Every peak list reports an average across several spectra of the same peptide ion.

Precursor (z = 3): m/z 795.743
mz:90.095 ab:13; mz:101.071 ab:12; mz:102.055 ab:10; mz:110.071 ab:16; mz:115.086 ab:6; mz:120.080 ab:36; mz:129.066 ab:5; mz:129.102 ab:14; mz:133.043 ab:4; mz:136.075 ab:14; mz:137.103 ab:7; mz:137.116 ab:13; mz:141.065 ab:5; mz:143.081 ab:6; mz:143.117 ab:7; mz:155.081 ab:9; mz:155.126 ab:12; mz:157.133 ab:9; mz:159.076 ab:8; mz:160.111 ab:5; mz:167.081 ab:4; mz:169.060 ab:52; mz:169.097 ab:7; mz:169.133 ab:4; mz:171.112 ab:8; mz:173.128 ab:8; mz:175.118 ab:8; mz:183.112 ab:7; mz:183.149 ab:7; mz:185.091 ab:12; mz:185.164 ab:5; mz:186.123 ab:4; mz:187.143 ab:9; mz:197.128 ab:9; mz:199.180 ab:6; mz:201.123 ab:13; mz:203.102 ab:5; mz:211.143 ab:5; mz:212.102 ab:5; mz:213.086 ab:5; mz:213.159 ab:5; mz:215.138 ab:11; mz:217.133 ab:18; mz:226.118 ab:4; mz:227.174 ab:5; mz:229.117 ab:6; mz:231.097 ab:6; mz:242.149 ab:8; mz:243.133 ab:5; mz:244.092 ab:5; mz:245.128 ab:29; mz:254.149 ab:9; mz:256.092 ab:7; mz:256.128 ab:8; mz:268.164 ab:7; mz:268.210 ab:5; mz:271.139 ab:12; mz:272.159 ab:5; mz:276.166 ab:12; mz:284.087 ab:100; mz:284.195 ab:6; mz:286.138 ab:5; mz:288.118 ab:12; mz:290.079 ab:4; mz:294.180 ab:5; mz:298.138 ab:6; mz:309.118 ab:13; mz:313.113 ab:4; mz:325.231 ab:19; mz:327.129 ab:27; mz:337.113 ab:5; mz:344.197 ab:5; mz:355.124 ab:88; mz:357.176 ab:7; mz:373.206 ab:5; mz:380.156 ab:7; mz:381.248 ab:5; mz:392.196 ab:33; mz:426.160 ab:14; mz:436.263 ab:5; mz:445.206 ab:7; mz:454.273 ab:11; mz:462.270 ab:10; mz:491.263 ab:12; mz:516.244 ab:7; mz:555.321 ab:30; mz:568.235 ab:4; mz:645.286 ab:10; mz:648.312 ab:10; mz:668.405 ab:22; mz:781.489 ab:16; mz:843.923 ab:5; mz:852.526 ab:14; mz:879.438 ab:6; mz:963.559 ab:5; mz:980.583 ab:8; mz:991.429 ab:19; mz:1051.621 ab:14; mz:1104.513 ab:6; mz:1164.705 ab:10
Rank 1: ANDAAGDGTTTATVLAQAIITEGLK[-17.0265]
Posterior probability: 60%
Fragment annotation: {"Q immonium": 101.071, "E immonium": 102.055, "b2-NH3": 169.060, "int AGD": 244.092, "int ATV-H2O": 254.149, "int AQA": 271.139, "int ATV": 272.159, "b3-NH3": 284.087, "int VLA": 284.195, "int TEG": 288.118, "b4-NH3": 355.124, "int TATV": 373.206, "b5-NH3": 426.160}

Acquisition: The sample was sourced from Escherichia coli. The method of fragmentation was HCD.